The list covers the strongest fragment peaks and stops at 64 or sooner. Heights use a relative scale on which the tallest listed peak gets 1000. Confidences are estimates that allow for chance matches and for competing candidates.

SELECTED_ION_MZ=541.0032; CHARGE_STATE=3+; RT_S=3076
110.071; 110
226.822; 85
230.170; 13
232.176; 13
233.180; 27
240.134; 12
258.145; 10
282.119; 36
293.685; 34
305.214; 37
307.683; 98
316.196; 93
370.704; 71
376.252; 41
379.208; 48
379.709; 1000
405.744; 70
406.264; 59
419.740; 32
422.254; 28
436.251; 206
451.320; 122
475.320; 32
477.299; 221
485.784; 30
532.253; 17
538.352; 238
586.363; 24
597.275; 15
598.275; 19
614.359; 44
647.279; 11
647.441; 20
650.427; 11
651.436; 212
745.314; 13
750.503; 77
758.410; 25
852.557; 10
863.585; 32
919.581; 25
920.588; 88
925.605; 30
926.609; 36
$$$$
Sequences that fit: none found

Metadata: The protein sample was treated with trypsin for digestion. The instrument used was Orbitrap Fusion Lumos.